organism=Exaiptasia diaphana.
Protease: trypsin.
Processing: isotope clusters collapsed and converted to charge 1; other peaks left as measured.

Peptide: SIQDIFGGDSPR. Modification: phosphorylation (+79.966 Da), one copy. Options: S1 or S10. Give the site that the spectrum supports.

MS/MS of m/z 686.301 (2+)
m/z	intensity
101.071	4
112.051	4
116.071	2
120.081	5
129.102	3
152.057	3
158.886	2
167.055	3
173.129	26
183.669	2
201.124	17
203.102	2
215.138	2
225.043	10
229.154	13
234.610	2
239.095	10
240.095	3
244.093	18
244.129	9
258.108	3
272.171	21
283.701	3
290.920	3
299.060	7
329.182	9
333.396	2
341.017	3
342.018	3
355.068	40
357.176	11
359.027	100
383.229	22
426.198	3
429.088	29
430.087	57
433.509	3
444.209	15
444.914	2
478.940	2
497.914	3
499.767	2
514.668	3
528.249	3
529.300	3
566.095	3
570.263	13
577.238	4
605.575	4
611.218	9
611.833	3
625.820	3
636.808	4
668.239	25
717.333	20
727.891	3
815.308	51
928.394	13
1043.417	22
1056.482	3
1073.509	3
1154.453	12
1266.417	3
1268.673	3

Site = S10; peptide = SIQDIFGGDS[Phospho]PR. The signal assigned to y6 at 668.239, y7 at 815.308 and y9 at 1043.417 is compatible with S10 and not with S1.

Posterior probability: 0.99
Labelled peaks: 101.071 is imm(Q); 120.081 is imm(F); 173.129 is a2; 201.124 is b2; 272.171 is y2; 329.182 is b3; 357.176 is internal IQD; 426.198 is b4-H2O; 444.209 is b4; 570.263 is y6-H3PO4; 577.238 is y10-H2O++; 611.218 is y5; 668.239 is y6; 717.333 is y7-H3PO4; 815.308 is y7; 928.394 is y8; 1043.417 is y9; 1073.509 is y10-H3PO4; 1154.453 is y10-NH3